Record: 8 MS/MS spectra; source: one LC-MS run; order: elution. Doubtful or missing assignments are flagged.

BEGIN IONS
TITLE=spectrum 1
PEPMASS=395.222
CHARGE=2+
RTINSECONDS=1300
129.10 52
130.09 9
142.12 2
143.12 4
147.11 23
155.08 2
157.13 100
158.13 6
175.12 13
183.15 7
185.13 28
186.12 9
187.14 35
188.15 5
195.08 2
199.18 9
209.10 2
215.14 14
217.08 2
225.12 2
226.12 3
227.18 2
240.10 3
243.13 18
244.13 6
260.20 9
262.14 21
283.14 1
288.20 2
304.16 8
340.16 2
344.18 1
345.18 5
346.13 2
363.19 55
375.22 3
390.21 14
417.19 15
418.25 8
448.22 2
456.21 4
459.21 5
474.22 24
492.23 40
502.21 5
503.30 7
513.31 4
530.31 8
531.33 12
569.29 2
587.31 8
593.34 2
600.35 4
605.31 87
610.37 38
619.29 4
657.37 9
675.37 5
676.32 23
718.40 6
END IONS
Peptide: ALIETDK
Estimated probability: 99%
Matched intensity: 58% | Cleavages seen: 6 of 6 | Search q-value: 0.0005 | Protein's organism: Brucella abortus | Residues the ladder does not order: none
Matched peaks:
147.11  y1
262.14  y2
363.19  y3
492.23  y4
605.31  y5
718.40  y6
185.13  b2
130.09  y1-17
244.13  y2-18
345.18  y3-18
474.22  y4-18
587.31  y5-18
157.13  a2
199.18  int LI-28
215.14  int IE-28
217.08  int TD
225.12  int IE-18
227.18  int LI
243.13  int IE
344.18  int IET
459.21  int IETD

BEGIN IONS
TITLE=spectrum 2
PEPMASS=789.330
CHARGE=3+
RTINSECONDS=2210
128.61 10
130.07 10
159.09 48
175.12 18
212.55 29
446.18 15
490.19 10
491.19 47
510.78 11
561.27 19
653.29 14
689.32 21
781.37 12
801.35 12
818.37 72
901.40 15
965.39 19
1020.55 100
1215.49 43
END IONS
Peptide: IGETHDGASTMDWM(ox)EQEQER
Estimated probability: 85%
Runners-up: IGETHDGASTM(ox)DWMEQEQER, probability 5%
Matched intensity: 51% | Cleavages seen: 7 of 19 | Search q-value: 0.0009 | Protein's organism: Brucella abortus | Residues the ladder does not order: I1-D6, G7-D12, E17-E19
Matched peaks (top candidate):
175.12  y1
561.27  y4
689.32  y5
818.37  y6
965.39  y7
653.29  b6
1215.49  b12
901.40  y7-64
159.09  imm W

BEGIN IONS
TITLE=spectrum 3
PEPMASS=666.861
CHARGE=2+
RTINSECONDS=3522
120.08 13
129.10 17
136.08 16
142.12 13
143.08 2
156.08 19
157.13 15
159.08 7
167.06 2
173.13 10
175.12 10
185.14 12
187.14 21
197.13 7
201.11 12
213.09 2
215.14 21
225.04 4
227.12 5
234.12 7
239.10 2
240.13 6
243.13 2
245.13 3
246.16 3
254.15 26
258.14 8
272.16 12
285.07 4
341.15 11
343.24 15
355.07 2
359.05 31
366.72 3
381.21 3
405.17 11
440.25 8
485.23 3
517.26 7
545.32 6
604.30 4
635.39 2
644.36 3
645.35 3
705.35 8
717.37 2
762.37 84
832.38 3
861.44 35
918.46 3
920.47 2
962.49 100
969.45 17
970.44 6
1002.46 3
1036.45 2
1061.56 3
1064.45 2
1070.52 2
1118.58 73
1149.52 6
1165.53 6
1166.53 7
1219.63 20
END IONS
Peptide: ITGVTVGC(cam)WLAR
Estimated probability: 99%
Matched intensity: 57% | Cleavages seen: 10 of 11 | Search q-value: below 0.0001 | Protein's organism: Brucella abortus | Residues the ladder does not order: W9-L10
Matched peaks:
175.12  y1
246.16  y2
545.32  y4
705.35  y5
762.37  y6
861.44  y7
962.49  y8
1061.56  y9
1118.58  y10
1219.63  y11
215.14  b2
272.16  b3
197.13  b2-18
254.15  b3-18
187.14  a2
240.13  int TGV-18
258.14  int TGV

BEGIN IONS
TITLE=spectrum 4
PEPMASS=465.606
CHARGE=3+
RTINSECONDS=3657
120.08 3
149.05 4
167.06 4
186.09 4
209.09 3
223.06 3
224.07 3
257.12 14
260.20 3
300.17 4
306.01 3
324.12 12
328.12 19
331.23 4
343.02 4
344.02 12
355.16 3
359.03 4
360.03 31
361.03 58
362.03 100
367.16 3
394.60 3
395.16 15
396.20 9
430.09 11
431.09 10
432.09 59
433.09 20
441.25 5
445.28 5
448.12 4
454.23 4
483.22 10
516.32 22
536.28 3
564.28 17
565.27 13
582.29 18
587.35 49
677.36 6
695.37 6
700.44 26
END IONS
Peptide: QPDAAVLIAANALK
Estimated probability: 99%
Matched intensity: 35% | Cleavages seen: 8 of 13 | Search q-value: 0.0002 | Protein's organism: Brucella abortus | Residues the ladder does not order: Q1-A5, L13-K14
Matched peaks:
260.20  y2
331.23  y3
445.28  y4
516.32  y5
587.35  y6
700.44  y7
483.22  b5
582.29  b6
695.37  b7
209.09  b2-17
324.12  b3-17
395.16  b4-17
564.28  b6-18
677.36  b7-18
257.12  int AAN
355.16  int PDAA
454.23  int PDAAV

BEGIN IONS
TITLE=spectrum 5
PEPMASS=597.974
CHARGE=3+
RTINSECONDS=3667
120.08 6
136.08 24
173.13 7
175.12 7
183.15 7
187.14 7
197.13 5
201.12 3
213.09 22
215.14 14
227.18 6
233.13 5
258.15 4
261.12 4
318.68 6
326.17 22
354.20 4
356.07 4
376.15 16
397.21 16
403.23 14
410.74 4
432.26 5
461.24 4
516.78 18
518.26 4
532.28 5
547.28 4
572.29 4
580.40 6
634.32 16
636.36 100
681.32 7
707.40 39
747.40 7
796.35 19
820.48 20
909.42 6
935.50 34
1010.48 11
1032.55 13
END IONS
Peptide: ELSIEPITLDYDGAQK
Estimated probability: 90%
Matched intensity: 20% | Cleavages seen: 7 of 15 | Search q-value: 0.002 | Protein's organism: Brucella abortus | Residues the ladder does not order: E1-E5, P6-I7, G13-K16
Matched peaks:
403.23  y4
518.26  y5
681.32  y6
796.35  y7
909.42  y8
1010.48  y9
572.29  b5
258.15  y2-17
215.14  a2
136.08  imm Y
Probably mixed in: ADSNDAALTGMLSDVASR (3+, m/z 598.62): y1 175.12, y4 432.26, y5 547.28, y6 634.32, y7 747.40

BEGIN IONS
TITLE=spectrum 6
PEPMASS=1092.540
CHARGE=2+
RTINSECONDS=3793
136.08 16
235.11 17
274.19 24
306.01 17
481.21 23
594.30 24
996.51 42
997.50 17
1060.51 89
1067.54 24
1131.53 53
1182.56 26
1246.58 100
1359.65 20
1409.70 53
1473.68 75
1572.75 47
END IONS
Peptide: AYYTLVNIDAPAAAVAEM(ox)ER
Estimated probability: 90%
Matched intensity: 85% | Cleavages seen: 7 of 19 | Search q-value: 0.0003 | Protein's organism: Brucella abortus | Residues the ladder does not order: A1-Y2, Y3-L5, P11-R20
Matched peaks:
1060.51  y10
1131.53  y11
1246.58  y12
1359.65  y13
1473.68  y14
1572.75  y15
235.11  b2
1067.54  y11-64
1182.56  y12-64
1409.70  y14-64
481.21  b4-18
594.30  b5-18
136.08  imm Y

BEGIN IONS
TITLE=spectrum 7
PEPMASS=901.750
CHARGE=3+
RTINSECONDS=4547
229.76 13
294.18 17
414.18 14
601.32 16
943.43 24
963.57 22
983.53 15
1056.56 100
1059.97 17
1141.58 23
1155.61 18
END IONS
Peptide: EHFFPEGVEETEMSAEQFATIFK
Estimated probability: 60%
Runners-up: anything else, probability 40%
Matched peaks:
294.18  y2
983.53  y8
1141.58  y10
414.18  b3
943.43  b8

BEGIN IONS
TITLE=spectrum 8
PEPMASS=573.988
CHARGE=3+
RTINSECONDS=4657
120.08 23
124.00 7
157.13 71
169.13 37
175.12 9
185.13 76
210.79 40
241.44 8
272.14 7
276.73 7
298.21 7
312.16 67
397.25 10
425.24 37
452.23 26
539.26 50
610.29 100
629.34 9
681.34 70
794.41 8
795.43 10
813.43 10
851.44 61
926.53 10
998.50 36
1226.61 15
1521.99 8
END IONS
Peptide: AIIPVDLFGLAASYNR
Estimated probability: 99%
Matched intensity: 82% | Cleavages seen: 11 of 15 | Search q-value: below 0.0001 | Protein's organism: Brucella abortus | Residues the ladder does not order: A1-I2, P4-V5, D6-L7, Y14-N15
Matched peaks:
175.12  y1
452.23  y3
539.26  y4
610.29  y5
681.34  y6
794.41  y7
851.44  y8
998.50  y9
1226.61  y11
185.13  b2
298.21  b3
926.53  b9
272.14  y2-17
157.13  a2
312.16  int PVD
425.24  int IPVD
120.08  imm F

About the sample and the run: The biological source of the sample is Brucella abortus. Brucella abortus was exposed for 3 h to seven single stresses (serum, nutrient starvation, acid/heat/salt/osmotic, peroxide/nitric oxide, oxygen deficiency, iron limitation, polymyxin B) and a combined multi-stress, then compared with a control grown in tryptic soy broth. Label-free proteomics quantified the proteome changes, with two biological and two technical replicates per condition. Conditions of this sample: strain: 104-M; material: cells. Enzyme: trypsin. Mass spectrometer: Q Exactive.